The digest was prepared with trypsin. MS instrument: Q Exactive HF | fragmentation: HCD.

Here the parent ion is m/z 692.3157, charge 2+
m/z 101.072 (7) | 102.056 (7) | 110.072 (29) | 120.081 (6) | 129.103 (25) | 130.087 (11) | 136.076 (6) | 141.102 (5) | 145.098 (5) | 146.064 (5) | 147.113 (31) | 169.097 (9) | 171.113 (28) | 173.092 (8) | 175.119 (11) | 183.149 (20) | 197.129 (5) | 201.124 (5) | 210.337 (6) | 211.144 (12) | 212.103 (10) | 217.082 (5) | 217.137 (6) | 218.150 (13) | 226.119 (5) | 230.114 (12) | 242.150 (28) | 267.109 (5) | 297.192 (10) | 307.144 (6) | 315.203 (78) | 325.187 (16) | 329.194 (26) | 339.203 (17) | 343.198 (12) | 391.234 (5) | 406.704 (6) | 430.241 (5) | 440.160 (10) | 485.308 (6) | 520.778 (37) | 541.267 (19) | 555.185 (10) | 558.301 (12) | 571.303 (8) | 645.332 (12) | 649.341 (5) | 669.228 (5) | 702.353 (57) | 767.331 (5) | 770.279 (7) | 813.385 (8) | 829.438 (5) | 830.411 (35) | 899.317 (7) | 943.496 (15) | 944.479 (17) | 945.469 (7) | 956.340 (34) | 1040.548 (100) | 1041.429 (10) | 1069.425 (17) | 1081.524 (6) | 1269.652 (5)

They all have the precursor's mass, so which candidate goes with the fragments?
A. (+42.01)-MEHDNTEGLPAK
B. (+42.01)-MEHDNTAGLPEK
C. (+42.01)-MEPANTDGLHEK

A, (+42.01)-MEHDNTEGLPAK.

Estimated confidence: near certain, 99%
Peak labels: 102.056 [immonium E], 110.072 [immonium H], 129.103 [y1-H2O], 130.087 [y1-NH3], 146.064 [a1], 147.113 [y1], 201.124 [y2-NH3], 218.150 [y2], 297.192 [y3-H2O], 315.203 [y3], 339.203 [int(GLPA)], 440.160 [b3], 485.308 [y5], 541.267 [y10^2+], 555.185 [b4], 669.228 [b5], 770.279 [b6], 829.438 [y8], 899.317 [b7], 944.479 [y9], 956.340 [b8], 1041.429 [a9], 1069.425 [b9], 1081.524 [y10]